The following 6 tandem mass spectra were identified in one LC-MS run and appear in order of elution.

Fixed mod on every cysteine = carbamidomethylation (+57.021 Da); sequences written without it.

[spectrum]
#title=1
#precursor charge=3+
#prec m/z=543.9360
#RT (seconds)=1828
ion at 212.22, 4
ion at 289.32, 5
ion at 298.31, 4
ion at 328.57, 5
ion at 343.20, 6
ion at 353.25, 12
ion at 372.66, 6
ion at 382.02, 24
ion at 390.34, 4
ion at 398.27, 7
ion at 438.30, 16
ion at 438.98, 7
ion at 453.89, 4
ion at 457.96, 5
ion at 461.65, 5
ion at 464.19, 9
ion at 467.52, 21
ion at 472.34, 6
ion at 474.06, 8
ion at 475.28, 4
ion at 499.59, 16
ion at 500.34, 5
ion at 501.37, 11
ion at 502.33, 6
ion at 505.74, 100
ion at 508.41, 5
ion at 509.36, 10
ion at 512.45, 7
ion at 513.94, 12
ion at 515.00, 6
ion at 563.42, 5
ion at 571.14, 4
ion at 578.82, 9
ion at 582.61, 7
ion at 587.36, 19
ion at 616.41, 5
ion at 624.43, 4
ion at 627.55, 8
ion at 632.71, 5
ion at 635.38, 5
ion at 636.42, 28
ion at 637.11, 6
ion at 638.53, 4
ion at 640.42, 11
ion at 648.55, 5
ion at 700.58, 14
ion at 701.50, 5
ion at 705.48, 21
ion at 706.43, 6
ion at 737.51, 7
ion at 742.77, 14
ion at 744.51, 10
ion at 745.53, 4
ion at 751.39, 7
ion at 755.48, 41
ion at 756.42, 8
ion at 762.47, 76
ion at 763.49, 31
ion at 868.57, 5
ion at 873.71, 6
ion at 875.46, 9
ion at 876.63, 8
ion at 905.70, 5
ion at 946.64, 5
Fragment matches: {"y3 +KDK": 390.34, "y5 +EE": 648.55, "y6 +G": 705.48, "y6^2+": 353.25, "y7 +G": 762.47, "y7^2+": 382.02, "y8 +L": 875.46, "y8^2+": 438.30, "y9 +A": 946.64, "y9^2+": 474.06, "y11^2+ +LP": 578.82, "y12^2+ +D": 636.42, "y13^2+ +K": 700.58, "y13^3+": 467.52, "y14^3+ +D": 505.74, "b5": 587.36, "b7 +PA": 755.48, "b8 +L": 868.57, "b14^2+": 742.77, "y4-H2O": 501.37, "y12-H2O^2+": 627.55, "y6 isotope": 706.43, "b7 isotope": 756.42, "y7 isotope": 763.49}
Candidate sequences: {"DDKDLPALGGEEKDK": 0.99}
Molecular formula: C68H112N18O28

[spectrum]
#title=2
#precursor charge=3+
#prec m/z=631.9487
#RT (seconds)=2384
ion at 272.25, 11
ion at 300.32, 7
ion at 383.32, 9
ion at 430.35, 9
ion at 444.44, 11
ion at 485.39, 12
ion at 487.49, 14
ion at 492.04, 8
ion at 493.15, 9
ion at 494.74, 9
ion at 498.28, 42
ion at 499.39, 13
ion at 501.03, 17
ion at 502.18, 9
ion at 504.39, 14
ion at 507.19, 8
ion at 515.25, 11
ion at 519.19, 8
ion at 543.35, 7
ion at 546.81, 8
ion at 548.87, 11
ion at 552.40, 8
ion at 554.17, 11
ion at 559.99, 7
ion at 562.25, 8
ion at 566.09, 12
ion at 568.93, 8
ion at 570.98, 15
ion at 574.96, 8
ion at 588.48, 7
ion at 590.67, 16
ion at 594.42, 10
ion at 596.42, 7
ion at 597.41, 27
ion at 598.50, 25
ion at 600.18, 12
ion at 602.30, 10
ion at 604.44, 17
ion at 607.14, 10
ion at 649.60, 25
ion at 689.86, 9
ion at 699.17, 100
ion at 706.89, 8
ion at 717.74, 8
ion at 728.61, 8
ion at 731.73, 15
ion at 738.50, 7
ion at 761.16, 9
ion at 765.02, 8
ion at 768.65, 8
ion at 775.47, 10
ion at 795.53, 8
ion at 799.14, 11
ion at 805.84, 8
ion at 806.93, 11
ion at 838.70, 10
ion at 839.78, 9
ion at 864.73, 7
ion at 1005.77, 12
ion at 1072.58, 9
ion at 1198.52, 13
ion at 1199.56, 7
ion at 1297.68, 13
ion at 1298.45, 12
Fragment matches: {"y2 +PR": 272.25, "y4 +PE": 498.28, "y5 +V": 597.41, "y9^2+": 552.40, "b10": 1198.52, "b10^2+": 600.18, "b11 +V": 1297.68, "b11^2+": 649.60, "b12^2+ +V": 699.17, "y3-H2O": 383.32, "y9-H2O^2+": 543.35, "b3-NH3": 300.32, "b12-H2O^2+": 689.86, "b13-H2O^2+": 738.50, "y4 isotope": 499.39, "b10 isotope": 1199.56}
Candidate sequences: {"SQTTEDEYEDVVPEPR": 0.90}
Molecular formula: C79H120N20O34

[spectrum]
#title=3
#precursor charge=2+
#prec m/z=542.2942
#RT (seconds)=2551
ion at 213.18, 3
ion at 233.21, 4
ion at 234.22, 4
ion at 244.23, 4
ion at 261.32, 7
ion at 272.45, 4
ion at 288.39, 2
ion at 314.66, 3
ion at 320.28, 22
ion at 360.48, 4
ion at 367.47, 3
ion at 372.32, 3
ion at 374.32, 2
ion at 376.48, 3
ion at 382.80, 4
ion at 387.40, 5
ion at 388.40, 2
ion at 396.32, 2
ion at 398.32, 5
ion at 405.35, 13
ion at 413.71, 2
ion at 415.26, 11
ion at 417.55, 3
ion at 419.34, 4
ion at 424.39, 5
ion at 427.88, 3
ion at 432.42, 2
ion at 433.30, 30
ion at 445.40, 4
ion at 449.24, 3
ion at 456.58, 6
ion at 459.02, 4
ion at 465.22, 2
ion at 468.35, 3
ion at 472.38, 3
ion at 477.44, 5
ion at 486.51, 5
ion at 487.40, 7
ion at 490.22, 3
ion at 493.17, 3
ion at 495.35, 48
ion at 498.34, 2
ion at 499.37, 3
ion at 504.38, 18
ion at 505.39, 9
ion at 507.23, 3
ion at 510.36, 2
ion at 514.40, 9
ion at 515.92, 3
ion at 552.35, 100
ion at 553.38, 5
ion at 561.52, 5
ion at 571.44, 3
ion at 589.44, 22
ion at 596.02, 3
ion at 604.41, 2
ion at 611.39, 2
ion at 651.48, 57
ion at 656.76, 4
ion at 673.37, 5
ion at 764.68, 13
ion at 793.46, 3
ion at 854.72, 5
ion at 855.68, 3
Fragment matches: {"y2 +PK": 244.23, "y4 +PG": 398.32, "y5 +P": 495.35, "y6 +G": 552.35, "y7 +V": 651.48, "y8 +L": 764.68, "b3 +GDF": 320.28, "b4 +L": 433.30, "b6 +VG": 589.44, "b4-H2O": 415.26, "b6-H2O": 571.44, "a4": 405.35, "a5": 504.38, "y6 isotope": 553.38}
Candidate sequences: {"GDFLVGPPGPK": 0.99}
Molecular formula: C51H78N12O14

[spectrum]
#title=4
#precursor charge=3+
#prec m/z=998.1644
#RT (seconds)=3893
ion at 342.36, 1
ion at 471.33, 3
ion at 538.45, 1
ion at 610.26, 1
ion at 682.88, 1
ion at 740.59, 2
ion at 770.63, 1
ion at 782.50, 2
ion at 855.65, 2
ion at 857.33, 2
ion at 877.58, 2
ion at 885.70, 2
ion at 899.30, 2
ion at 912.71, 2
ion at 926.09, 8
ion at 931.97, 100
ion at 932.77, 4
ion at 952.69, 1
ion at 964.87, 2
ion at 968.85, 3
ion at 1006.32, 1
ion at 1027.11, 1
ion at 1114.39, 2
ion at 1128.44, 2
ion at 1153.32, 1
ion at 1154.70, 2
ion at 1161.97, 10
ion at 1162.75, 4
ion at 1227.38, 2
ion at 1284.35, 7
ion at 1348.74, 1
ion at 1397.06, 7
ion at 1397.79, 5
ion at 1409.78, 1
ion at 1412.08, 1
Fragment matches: {"y7": 855.65, "y8 +L": 968.85, "y9 +W": 1154.70, "y24^2+": 1397.06, "y25^3+ +V": 964.87, "y20^2+ or b21-H2O^2+": 1161.97}
Candidate sequences: {"TVPEDEPTIEENKVGLSWLDSDLHLR": 0.90}
Molecular formula: C131H206N34O46

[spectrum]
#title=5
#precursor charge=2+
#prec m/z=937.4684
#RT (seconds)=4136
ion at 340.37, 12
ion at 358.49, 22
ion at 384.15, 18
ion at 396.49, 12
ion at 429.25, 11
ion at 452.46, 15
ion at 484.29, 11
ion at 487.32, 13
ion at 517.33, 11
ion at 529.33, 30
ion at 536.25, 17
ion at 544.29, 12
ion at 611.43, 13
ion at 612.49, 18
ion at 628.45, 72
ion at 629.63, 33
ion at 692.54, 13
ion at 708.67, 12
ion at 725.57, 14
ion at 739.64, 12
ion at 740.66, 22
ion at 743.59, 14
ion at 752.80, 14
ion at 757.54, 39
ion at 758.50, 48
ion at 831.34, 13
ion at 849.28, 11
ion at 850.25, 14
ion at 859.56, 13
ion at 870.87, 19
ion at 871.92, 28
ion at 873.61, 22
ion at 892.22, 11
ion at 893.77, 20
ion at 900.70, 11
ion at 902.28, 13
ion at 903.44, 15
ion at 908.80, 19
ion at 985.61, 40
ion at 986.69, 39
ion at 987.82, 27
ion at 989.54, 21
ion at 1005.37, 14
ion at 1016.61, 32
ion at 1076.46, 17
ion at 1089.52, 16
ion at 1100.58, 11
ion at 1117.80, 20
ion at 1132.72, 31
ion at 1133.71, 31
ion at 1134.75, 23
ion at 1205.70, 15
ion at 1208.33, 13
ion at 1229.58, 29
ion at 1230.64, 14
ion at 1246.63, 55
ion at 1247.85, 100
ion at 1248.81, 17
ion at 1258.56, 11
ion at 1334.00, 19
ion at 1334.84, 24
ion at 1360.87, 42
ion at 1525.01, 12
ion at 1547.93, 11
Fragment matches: {"y7": 757.54, "y9 +DI": 985.61, "y10 +F": 1132.72, "b9-NH3": 1100.58, "a4": 487.32, "b5-NH3 or y6-NH3": 611.43, "y6 or b5": 628.45, "b10 or y11": 1246.63}
Candidate sequences: {"VDNWLNFDIEPELAAK": 0.90}
Molecular formula: C86H128N20O27

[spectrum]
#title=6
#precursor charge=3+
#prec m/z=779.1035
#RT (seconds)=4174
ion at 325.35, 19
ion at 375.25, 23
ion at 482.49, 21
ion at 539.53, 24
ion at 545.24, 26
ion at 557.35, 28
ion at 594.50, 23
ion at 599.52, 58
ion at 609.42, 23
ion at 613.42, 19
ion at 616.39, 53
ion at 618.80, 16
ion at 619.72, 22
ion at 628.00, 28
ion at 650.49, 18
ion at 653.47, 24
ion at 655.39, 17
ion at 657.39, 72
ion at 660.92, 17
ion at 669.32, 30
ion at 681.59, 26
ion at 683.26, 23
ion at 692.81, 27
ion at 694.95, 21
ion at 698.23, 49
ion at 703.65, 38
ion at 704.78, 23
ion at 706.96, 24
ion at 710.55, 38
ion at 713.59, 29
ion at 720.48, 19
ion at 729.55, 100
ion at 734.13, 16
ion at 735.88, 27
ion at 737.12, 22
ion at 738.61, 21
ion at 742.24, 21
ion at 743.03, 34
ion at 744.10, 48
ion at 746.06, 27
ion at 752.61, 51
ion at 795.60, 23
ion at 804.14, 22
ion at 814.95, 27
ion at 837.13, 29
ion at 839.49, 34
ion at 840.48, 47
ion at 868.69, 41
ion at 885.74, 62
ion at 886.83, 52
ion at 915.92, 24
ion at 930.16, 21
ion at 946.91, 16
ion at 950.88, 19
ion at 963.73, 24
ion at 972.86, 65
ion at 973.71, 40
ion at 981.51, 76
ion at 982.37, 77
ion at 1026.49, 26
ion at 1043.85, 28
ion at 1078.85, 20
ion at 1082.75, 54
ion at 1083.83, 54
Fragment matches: {"y3 +NNK": 375.25, "y5 +QL": 616.39, "y6 +L": 729.55, "y8 +GV": 885.74, "y9 +S": 972.86, "y10 +A": 1043.85, "y16^2+": 840.48, "b6": 657.39, "b10": 1082.75, "b16^2+": 804.14, "b9-H2O": 963.73, "y9 isotope": 973.71}
Candidate sequences: {"ILFPGEIPNTPLASGVLQLNNK": 0.90}
Molecular formula: C107H175N27O31

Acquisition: Sample origin: Drosophila melanogaster. Experimental condition: strain: S2; material: cells, immunoprecipitated gel band. Digestion: trypsin. Fragmentation by CID; spectra measured on LTQ Orbitrap Elite. Fragments were measured at unit resolution, so match them within 0.5 m/z.